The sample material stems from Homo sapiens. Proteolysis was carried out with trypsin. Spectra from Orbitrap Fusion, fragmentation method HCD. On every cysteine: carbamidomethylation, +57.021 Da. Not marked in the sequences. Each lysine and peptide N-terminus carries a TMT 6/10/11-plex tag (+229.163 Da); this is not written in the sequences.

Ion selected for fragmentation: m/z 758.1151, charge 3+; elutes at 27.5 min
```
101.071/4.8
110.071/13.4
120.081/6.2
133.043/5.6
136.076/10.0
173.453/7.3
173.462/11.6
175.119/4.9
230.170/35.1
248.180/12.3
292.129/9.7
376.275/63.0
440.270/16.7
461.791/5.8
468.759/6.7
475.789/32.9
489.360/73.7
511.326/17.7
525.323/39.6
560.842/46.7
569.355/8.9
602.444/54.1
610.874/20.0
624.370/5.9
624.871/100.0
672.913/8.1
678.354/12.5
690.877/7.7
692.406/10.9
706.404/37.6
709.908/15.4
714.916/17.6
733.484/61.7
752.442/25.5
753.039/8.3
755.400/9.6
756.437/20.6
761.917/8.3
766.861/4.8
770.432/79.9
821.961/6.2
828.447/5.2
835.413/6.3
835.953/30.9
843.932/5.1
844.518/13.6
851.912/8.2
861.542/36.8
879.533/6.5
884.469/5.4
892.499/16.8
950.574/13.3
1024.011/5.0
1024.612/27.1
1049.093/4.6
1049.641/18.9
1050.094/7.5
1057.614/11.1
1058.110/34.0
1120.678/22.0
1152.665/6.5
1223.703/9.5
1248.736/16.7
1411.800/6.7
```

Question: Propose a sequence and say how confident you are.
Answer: YKEAVAQYQMIIK
Estimated probability: 99%

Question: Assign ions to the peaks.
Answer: 376.275 y_1 +K, 489.360 y_2 +I, 602.444 y_3 +I, 733.484 y_4 +M, 861.542 y_5 +Q, 1024.612 y_6 +Y, 1152.665 y_7 +Q, 1223.703 y_8 +A, 879.533 b_3 +YKE, 440.270 b_3^2, 950.574 b_4 +A, 475.789 b_4^2, 1049.641 b_5 +V, 525.323 b_5^2, 1120.678 b_6 +A, 560.842 b_6^2, 1248.736 b_7 +Q, 624.871 b_7^2, 1411.800 b_8 +Y, 706.404 b_8^2, 770.432 b_9^2 +Q, 835.953 b_10^2 +M, 892.499 b_11^2 +I, 844.518 y_5-NH3, 752.442 parent-NH3^3, 292.129 internal QY, 101.071 imm(Q), 136.076 imm(Y), 230.170 tag ion

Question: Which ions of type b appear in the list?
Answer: b3, b4, b5, b6, b7, b8, b9, b10 and b11.

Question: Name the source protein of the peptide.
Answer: Superkiller complex protein 3 (SKIC3, Q6PGP7), residues 648 to 660.